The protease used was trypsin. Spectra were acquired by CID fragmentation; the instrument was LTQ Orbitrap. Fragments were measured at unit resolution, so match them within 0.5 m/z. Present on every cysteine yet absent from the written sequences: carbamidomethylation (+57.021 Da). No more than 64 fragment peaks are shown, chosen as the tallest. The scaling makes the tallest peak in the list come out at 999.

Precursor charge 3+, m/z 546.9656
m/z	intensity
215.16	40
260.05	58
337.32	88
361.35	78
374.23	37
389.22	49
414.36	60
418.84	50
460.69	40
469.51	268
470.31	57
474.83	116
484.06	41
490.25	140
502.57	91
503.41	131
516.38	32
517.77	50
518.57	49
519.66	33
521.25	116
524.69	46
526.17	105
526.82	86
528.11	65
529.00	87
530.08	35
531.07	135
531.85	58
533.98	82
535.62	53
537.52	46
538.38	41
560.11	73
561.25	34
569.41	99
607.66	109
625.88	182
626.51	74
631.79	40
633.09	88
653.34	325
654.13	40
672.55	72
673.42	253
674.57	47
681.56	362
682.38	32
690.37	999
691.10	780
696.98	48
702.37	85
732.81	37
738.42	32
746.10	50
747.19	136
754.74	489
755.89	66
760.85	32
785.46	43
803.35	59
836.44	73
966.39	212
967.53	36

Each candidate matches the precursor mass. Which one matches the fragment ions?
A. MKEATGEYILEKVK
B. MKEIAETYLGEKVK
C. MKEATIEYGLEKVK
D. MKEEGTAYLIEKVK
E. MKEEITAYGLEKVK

Chosen: B (MKEIAETYLGEKVK).

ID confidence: confident
Identified fragments: 260.05 = b2, 337.32 = y6++, 374.23 = y3, 389.22 = b3, 418.84 = y7++, 469.51 = y8++, 474.83 = b8-H2O++, 503.41 = y4, 533.98 = y9++, 625.88 = y11++, 673.42 = y6, 674.57 = y6 iso1, 681.56 = y12-H2O++, 690.37 = y12++, 702.37 = b6, 747.19 = b13++, 754.74 = y13++, 803.35 = b7, 836.44 = y7, 966.39 = b8, 967.53 = b8 iso1